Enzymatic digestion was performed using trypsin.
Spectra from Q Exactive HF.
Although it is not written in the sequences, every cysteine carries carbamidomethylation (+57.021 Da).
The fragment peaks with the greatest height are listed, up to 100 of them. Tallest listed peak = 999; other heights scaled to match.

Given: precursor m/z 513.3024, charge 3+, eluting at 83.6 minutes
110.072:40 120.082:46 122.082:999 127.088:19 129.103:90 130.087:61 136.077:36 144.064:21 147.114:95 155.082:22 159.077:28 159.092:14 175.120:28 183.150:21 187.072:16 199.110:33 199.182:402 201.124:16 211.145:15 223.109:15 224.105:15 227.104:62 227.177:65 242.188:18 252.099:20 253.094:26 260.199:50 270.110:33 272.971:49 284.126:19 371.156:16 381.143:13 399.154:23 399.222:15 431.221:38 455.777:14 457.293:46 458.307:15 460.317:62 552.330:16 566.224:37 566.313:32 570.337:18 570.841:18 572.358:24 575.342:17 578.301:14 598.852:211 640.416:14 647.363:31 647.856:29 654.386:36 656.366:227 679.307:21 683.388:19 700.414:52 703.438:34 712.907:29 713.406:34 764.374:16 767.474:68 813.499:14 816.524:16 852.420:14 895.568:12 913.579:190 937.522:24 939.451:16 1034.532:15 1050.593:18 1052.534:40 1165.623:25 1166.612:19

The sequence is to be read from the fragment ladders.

Neutral precursor mass: 1536.885 Da, from m/z 513.3024 at charge 3+.

From the C-terminus, the y series, with water plus one proton (19.018) as its origin:
y1 147.114: +128.096 = K
y2 260.199: +113.085 = L/I
y4 460.317: +200.118 = a gap that fits L/I + S, or T + V (order open)
y5 575.342: +115.025 = D
y6 703.438: +128.096 = K
y7 816.524: +113.086 = L/I
y8 913.579: +97.055 = P
From the final y ion to the full peptide (MH+): 624.31 = residues not identified by this step

b ions: N-terminus first, starting mass one proton (1.007):
b2 227.177: +226.170 = tentatively L/I + L/I
b4 399.222: +172.045 = a gap that fits D + G (order open)
b? 1165.623: +766.401 = residues not identified by this step
Step from the final b ion to the whole peptide (MH+ - H2O): 354.26 = residues not identified by this step

Joining the ladders at b 399.222 and y 913.579: 226.10 = a gap that fits E + P (order open)
Joining the ladders at b 1165.623 and y 460.317: 87.04 = S
Joining the ladders at b 1165.623 and y 260.199: 113.08 = L/I

These steps get as far as [226.170][172.045][226.10]PLKDSLLK, leaving the gaps open. Mass does not tell L from I, so L stands for either.

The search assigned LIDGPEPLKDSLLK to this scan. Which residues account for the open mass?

LI accounts for the 226.170 gap (calc. 226.168).
DG accounts for the 172.045 gap (calc. 172.048).
PE accounts for the 226.10 gap (calc. 226.095).
Peptide mass: 1536.876 Da (calculated).

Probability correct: 0.99
Annotation:
127.088,internal GP-CO
129.103,y(1)-H2O
130.087,y(1)-NH3
147.114,y(1)
155.082,internal GP
183.150,internal PL-CO
199.110,internal PE-CO
199.182,a(2)
201.124,internal SL
211.145,internal PL
227.104,internal PE
227.177,b(2)
242.188,y(2)-H2O
260.199,y(2)
270.110,internal DGP
284.126,internal GPE
399.154,internal DGPE
399.222,b(4)
457.293,y(8)++
460.317,y(4)
570.337,y(10)++
570.841,y(10)++ isotope
575.342,y(5)
598.852,y(11)++
647.363,y(12)-H2O++
647.856,y(12)-NH3++
654.386,internal PLKDSL
656.366,y(12)++
703.438,y(6)
712.907,y(13)++
713.406,y(13)++ isotope
816.524,y(7)
895.568,y(8)-H2O
913.579,y(8)
1165.623,b(11)